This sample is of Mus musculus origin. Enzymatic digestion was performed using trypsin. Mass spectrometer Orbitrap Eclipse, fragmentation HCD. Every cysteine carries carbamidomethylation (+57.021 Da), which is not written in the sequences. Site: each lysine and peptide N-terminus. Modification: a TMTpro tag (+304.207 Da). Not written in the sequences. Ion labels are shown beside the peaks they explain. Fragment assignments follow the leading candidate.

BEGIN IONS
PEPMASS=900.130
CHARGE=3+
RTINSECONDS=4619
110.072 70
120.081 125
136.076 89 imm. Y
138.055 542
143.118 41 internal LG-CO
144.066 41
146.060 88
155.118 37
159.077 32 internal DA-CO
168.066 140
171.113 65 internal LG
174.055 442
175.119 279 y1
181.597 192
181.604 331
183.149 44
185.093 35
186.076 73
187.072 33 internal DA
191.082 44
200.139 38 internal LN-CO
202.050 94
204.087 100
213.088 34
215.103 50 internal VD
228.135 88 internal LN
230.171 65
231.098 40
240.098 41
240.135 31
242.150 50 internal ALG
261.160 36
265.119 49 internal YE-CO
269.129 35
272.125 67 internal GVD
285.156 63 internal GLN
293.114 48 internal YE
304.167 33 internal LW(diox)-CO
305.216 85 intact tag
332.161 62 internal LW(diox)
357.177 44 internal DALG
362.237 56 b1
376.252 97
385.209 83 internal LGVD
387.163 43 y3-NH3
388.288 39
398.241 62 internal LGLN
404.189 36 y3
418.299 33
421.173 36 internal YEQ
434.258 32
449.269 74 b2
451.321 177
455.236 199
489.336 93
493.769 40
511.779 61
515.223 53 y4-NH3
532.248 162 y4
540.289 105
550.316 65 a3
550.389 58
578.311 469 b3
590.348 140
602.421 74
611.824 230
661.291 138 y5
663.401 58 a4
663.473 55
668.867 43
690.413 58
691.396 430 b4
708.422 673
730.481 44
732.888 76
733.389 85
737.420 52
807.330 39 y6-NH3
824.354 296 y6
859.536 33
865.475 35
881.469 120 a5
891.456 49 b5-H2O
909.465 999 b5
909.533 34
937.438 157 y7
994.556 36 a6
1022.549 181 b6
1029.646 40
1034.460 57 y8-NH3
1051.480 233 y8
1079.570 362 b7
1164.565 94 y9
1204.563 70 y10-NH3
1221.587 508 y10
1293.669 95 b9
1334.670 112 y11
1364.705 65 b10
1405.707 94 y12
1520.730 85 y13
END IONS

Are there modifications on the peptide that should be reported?
Yes. To be listed: dioxidation on W5.

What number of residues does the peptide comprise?
Residue count: 21.

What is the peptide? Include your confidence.
GSELW(diox)LGVDALGLNIYEQNDR
P(correct): 0.90
Alternative assignments: none found

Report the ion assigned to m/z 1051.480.
It is y8 at m/z 1051.480: the last 8 residues (NIYEQNDR), charge 1+.